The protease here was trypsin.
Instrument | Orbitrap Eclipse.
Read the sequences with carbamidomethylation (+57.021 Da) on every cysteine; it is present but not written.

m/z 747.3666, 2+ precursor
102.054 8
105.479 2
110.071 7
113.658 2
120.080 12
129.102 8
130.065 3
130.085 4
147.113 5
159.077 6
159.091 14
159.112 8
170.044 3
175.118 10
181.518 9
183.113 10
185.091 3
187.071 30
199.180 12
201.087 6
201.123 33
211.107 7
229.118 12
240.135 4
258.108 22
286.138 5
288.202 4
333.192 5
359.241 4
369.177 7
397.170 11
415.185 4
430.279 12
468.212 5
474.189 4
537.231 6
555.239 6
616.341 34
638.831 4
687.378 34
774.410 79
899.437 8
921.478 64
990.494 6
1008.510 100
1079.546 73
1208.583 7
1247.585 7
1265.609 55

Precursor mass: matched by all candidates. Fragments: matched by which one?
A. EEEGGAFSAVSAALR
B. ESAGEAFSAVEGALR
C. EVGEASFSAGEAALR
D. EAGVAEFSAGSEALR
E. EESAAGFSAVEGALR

The answer is C.

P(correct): 0.99
Explained peaks: 175.12: y1 +R, 288.20: y2 +L, 359.24: y3 +A, 430.28: y4 +A, 616.34: y6 +GE, 687.38: y7 +A, 774.41: y8 +S, 921.48: y9 +F, 1008.51: y10 +S, 1079.55: y11 +A, 1208.58: y12 +E, 1265.61: y13 +G, 229.12: b2 +EV, 286.14: b3 +G, 415.19: b4 +E, 990.49: y10-H2O, 211.11: b2-H2O, 397.17: b4-H2O, 468.21: b5-H2O, 555.24: b6-H2O, 102.05: a1, 201.12: a2, 159.08: internal AS, 187.07: internal GE, 201.09: internal EA, 258.11: internal GEA, 120.08: immonium F